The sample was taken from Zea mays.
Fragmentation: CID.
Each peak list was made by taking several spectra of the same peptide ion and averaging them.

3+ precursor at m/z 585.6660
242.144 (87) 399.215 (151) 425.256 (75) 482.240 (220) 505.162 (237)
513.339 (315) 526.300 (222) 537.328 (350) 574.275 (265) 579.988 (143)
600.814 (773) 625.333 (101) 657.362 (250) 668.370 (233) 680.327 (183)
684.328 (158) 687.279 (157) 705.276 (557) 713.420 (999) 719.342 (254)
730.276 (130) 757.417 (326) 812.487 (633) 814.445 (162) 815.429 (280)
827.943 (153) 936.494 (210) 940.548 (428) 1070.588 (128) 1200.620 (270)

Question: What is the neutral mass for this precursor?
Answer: 1753.976 Da, calculated as (m/z − 1.00728) × 3.

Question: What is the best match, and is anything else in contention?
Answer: QLSLLMEQVEAPLKR (0.99)

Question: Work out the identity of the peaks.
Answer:
513.339  y4+
713.420  y6+
812.487  y7+
940.548  y8+
1200.620  y10+
600.814  y10++
657.362  y11++
757.417  y13++
242.144  b2+
815.429  b7+
526.300  y9-H2O++
537.328  b5-H2O+
668.370  b6-H2O+
579.988  parent-NH3+++

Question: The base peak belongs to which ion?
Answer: mz=713.420; ion=y6+; description=the last 6 residues (EAPLKR), charge 1+

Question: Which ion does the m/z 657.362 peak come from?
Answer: The identity of the m/z 657.362 peak is y11++: the last 11 residues (LMEQVEAPLKR), charge 2+.

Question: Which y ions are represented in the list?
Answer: y4, y6, y7, y8, y10, y11 and y13.

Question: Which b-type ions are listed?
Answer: b2 and b7.